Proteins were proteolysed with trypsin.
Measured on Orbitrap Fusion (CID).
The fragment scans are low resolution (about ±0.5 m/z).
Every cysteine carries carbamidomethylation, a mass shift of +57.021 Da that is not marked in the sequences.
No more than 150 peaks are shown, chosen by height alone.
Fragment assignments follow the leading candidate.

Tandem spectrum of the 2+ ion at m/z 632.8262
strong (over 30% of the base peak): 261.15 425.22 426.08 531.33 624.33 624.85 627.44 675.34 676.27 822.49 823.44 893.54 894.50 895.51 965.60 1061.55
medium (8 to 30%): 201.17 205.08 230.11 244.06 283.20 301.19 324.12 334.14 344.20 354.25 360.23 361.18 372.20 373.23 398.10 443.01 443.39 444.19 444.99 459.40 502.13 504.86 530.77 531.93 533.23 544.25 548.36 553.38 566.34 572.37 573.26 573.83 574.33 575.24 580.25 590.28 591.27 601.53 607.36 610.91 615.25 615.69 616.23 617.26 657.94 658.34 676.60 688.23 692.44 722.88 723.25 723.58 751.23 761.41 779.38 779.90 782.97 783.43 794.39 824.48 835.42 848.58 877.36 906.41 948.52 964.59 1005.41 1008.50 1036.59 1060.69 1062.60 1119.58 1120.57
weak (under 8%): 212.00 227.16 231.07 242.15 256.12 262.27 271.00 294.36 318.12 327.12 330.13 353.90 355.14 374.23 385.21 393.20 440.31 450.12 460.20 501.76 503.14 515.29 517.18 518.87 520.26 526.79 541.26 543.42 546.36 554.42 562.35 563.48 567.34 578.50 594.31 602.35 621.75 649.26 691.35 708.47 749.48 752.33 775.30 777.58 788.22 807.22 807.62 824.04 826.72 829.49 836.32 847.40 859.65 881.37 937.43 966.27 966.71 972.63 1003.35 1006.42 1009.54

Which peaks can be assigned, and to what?
261.15  y(2)
360.23  y(3)
459.40  y(4)
574.33  y(5)
675.34  y(6)
822.49  y(7)
893.54  y(8)
964.59  y(9)
230.11  b(3)
301.19  b(4)
372.20  b(5)
590.28  b(7)
691.35  b(8)
658.34  y(6)-NH3
283.20  b(4)-H2O
354.25  b(5)-H2O
425.22  b(6)-H2O
344.20  a(5)
562.35  a(7)
355.14  b(5)-H2O+i
373.23  b(5)+i

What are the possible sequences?
TGAAAAFTDVVNK (confidence 99%)

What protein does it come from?
Fimbrin (AB1Y20_004767, A0AB34IXE3), residues 253 to 265.